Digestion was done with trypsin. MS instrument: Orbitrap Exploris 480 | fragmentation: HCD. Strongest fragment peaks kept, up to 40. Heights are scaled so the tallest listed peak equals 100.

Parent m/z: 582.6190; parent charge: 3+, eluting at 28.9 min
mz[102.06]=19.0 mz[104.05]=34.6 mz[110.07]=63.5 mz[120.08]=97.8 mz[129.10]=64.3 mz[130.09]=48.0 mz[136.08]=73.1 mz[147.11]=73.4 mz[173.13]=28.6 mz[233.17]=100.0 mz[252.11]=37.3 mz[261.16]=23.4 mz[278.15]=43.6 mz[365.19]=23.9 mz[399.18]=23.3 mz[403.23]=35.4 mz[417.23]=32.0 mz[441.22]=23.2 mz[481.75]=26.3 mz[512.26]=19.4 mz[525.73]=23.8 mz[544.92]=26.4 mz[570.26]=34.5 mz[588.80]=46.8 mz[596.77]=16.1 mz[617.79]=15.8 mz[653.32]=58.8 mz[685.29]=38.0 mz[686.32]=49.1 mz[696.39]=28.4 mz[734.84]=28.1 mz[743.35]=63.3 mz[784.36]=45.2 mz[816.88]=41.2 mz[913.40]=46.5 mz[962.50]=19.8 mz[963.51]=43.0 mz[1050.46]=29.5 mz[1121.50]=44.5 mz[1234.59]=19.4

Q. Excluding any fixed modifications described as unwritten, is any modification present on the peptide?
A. No.

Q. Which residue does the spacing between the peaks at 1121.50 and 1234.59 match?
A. The difference is 113.09, which corresponds to leucine or isoleucine (L/I), residue mass 113.08.

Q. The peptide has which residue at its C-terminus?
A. Lysine [K].

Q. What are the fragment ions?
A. 233.17 -> a(2) | 120.08 -> immonium F | 147.11 -> y(1) | 136.08 -> immonium Y | 129.10 -> y(1)-H2O | 110.07 -> immonium H | 743.35 -> y(12)(2+) | 653.32 -> b(11)(2+) | 686.32 -> y(11)(2+) | 130.09 -> y(1)-NH3 | 588.80 -> b(10)(2+) | 913.40 -> y(7) | 784.36 -> y(6) | 1121.50 -> y(9) | 278.15 -> y(2) | 816.88 -> y(13)(2+) | 685.29 -> y(5) | 252.11 -> int NH | 104.05 -> immonium M | 570.26 -> y(4) | 417.23 -> b(7)(2+) | 1050.46 -> y(8) | 696.39 -> b(6) | 544.92 -> y(13)(3+) | 481.75 -> b(8)(2+) | 365.19 -> int NHL | 525.73 -> y(8)(2+) | 261.16 -> b(2) | 399.18 -> int FNH | 441.22 -> y(3) | 1234.59 -> y(10) | 512.26 -> b(4) | 102.06 -> immonium E | 617.79 -> y(10)(2+)

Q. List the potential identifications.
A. LFNHLAHEVDEYMK (high, 99%)